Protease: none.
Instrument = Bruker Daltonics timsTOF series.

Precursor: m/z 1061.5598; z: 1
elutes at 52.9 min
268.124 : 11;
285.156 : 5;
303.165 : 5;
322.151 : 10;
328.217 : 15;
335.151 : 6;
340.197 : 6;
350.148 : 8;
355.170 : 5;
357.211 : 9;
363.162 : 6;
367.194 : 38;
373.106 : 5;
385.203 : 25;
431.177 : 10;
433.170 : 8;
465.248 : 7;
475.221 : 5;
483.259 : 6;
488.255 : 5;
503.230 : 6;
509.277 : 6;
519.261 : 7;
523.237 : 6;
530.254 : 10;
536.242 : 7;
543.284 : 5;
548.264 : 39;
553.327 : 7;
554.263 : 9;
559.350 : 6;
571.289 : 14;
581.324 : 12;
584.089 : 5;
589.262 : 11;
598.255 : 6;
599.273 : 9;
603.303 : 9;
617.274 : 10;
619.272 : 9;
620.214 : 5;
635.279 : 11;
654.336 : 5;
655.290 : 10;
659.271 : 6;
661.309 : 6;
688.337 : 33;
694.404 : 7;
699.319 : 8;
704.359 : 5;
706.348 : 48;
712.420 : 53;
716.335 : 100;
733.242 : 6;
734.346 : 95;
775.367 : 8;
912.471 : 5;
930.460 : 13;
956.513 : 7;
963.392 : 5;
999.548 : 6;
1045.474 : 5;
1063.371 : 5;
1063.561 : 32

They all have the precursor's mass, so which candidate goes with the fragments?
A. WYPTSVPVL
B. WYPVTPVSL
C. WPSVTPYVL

Answer: A

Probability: 99%
Fragment ions: {"y7": 712.420, "b2 +WY": 350.148, "b5 +PTS": 635.279, "b6 +V": 734.346, "b8 +PV": 930.460, "y7-H2O": 694.404, "b5-H2O": 617.274, "b6-H2O": 716.335, "a2": 322.151, "a6": 706.348, "internal PTSV": 385.203, "internal PTSVPV": 581.324}